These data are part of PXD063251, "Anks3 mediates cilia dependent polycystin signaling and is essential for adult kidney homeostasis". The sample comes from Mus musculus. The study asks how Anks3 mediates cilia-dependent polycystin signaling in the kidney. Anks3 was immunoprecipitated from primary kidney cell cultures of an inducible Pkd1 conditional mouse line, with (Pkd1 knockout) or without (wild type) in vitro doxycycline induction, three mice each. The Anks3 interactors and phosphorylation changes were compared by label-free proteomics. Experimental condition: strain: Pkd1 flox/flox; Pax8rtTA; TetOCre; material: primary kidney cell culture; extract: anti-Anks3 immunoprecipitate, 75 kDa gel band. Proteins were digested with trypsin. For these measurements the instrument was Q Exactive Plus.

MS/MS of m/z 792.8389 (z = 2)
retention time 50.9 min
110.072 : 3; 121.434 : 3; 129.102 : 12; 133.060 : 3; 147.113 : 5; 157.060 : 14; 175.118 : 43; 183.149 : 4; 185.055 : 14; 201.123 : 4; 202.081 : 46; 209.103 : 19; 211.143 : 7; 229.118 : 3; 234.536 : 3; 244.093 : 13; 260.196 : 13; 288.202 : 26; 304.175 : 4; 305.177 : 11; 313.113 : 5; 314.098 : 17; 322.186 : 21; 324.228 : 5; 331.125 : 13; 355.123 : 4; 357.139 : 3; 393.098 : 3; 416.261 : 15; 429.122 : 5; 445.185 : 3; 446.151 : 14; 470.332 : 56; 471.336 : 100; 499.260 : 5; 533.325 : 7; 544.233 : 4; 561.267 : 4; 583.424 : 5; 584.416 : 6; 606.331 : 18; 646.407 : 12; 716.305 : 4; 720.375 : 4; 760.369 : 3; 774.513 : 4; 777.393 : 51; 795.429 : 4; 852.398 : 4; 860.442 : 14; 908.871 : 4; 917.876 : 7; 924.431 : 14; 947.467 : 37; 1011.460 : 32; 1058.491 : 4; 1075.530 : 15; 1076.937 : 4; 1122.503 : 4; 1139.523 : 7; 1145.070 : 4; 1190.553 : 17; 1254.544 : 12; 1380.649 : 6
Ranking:
#1 SNEDQSM(+15.99)GNW(+3.99)QIR (0.90)
Explained intensity: 52% | Cleavages seen: 11 of 12 | Species: Mus musculus | Neutral mass: 1583.663 Da
Fragment annotation:
175.118  y1
185.055  b2-NH3
202.081  b2
244.093  internal NE
288.202  y2
313.113  b3-H2O
314.098  b3-NH3
331.125  b3
416.261  y3
429.122  b4-NH3
446.151  b4
561.267  y9-H2O++
606.331  y4
720.375  y5
760.369  y6-NH3
777.393  y6
924.431  y7
947.467  y8-CH4SO
1011.460  y8
1075.530  y9-CH4SO
1122.503  y9-NH3
1139.523  y9
1190.553  y10-CH4SO
1254.544  y10